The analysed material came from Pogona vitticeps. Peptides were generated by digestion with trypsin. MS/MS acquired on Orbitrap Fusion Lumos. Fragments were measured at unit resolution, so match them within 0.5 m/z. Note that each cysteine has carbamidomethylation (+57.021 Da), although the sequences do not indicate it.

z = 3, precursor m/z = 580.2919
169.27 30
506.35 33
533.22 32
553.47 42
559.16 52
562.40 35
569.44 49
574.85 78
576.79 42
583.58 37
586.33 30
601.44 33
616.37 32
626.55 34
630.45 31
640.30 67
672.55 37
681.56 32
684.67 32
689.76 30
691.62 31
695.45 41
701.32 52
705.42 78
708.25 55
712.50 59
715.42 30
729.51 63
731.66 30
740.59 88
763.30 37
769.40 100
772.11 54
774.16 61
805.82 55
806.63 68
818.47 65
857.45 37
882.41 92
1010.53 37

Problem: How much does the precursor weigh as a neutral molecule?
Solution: Result 1737.854 Da; calc: (m/z − 1.00728) × 3.

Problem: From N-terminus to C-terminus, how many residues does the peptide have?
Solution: Number of residues: 14.

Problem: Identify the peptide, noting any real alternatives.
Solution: KMVEQLKIEASM[Oxidation]CR
Match confidence: firm, 99%

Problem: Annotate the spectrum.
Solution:
769.40	y6
882.41	y7
740.59	y12++
640.30	y5
729.51	b6
805.82	y13++
569.44	y4
1010.53	y8
857.45	b7
562.40	y9++
626.55	y10++
616.37	b5

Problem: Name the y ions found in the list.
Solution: y4, y5, y6, y7, y8, y9, y10, y12 and y13.

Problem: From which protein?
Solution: Guanine nucleotide-binding protein subunit gamma (GNG3, A0A6J0TZN0), residues 18 to 31.

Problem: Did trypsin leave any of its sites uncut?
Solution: Yes; the enzyme missed 2, after K1 and K7.